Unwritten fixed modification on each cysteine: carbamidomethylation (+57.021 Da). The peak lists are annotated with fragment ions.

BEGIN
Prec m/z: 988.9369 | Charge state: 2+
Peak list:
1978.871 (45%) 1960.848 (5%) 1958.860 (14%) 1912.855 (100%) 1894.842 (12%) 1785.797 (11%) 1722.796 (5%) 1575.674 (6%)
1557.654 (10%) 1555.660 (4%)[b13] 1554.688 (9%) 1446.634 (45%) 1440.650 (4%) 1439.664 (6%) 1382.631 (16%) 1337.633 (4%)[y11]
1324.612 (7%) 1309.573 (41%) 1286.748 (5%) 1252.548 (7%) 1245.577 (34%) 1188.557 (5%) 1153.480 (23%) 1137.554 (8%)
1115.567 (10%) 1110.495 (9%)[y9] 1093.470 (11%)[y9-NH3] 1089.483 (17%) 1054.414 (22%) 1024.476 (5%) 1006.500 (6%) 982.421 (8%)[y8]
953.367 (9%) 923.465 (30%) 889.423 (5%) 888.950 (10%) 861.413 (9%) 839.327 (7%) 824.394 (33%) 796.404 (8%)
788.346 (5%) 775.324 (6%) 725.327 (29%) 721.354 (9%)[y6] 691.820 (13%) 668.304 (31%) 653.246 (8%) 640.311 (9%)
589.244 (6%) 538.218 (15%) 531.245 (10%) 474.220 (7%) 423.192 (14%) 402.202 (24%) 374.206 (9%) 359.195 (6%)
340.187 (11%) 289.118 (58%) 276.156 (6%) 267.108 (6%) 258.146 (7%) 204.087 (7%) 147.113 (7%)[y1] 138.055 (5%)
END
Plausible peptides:
1) FDETFNIQCTPDSQFK | 90%
Matched intensity: 6%
Bond coverage: 6 of 15
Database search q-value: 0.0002
Source protein: Tricalbin (SMACR_02980, A0A8S8ZX74)
Species: Sordaria macrospora

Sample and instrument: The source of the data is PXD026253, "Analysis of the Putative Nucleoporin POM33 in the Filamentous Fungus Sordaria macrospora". Sample from Sordaria macrospora. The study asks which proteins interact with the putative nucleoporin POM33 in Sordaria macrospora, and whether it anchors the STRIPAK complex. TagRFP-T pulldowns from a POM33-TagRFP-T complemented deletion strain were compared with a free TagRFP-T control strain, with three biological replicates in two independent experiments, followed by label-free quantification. Proteolysis was carried out with trypsin. Instrument | Q Exactive HF. Note that fragments of known charge are reported as if singly charged.